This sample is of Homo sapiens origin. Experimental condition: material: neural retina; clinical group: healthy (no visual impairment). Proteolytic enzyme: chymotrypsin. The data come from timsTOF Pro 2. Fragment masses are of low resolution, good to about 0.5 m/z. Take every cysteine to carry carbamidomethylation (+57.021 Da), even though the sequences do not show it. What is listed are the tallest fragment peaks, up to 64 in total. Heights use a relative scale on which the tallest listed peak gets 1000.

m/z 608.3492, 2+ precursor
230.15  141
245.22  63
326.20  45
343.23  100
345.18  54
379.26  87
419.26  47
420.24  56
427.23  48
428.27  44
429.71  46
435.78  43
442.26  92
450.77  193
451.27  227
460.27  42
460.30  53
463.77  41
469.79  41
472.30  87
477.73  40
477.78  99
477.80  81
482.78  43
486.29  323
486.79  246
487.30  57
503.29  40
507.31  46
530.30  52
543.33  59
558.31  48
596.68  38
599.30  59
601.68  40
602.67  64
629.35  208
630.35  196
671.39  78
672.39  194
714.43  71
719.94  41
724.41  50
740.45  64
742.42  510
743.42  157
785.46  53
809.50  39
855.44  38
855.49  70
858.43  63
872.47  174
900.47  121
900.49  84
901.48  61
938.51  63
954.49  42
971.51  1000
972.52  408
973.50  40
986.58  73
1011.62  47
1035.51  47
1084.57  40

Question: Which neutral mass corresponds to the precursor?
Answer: (m/z − 1.00728) × 2 = 1214.684 Da.

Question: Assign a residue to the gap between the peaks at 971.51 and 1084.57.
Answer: Delta = 113.06; match: leucine or isoleucine (L/I) (residue mass 113.08).

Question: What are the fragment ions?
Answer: b2 230.15, y2 245.22, b3-NH3 326.20, b3 343.23, b8++ 450.77, b9++ 486.29, a5 530.30, b5 558.31, b6 672.39, b7 785.46, y8-H2O 855.49, a8 872.47, b8 900.47, b9-NH3 954.49, b9 971.51, b9 isotope 972.52, y9 986.58, b10 1084.57

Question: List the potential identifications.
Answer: TQIKSNIDALL 99%

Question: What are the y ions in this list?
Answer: y2 and y9.